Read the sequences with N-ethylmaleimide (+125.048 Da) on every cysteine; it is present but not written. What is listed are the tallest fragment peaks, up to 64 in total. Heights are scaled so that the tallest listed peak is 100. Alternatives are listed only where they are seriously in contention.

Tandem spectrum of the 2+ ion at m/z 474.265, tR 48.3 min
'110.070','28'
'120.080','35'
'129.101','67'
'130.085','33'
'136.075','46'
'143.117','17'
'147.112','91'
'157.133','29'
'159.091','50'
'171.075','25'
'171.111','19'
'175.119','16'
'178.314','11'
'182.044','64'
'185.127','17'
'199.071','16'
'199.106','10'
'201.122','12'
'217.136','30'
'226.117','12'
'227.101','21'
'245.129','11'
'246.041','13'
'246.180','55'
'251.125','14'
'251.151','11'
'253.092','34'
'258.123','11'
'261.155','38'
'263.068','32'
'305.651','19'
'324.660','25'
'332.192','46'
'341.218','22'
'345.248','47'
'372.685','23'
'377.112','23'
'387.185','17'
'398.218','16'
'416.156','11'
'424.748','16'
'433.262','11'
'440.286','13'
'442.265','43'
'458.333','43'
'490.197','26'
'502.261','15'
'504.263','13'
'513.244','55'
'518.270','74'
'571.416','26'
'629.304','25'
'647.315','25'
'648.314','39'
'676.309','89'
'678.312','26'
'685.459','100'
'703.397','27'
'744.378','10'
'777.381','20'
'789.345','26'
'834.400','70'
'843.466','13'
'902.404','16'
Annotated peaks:
m/z 129.101: y1-H2O+
m/z 130.085: y1-NH3+
m/z 147.112: y1+
m/z 199.071: b2-CH4SO+
m/z 246.180: y2+
m/z 263.068: b2+
m/z 341.218: int NLI
m/z 345.248: y3+
m/z 377.112: b3+
m/z 440.286: int NLIV
m/z 442.265: precursor-CH4SO++
m/z 458.333: y4+
m/z 490.197: b4+
m/z 571.416: y5+
m/z 685.459: y6+
Possible identities: {"DM[+15.9949]NLIVVK": 0.99}
Chemical formula: C41H74N10O13S
Calculated mass: 946.5158 Da
Intensity explained: 33%
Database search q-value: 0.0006
Precursor neutral mass: 946.515 Da
Order not fixed by the main ion series: D1-M2
Probable co-eluting peptide: FLHDYPEWANK/3 at m/z 473.89, with y2+ 261.155, y3+ 332.192, b3+ 398.218, b4+ 513.244, y4+ 518.270, y5+ 647.315, b5+ 676.309, b7+ 902.404

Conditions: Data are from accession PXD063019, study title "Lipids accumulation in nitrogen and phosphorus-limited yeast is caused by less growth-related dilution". The study's record names Yarrowia lipolytica and Rhodotorula toruloides. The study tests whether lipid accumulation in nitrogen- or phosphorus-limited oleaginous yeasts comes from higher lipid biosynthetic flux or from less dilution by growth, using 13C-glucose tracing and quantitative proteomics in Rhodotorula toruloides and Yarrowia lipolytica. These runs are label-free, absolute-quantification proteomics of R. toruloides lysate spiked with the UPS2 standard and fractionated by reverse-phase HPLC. Recorded for this sample: strain: IFO0880; material: cells; method: label-free data-dependent acquisition, Orbitrap Fusion Lumos. Protease used: trypsin. Frag. method: HCD.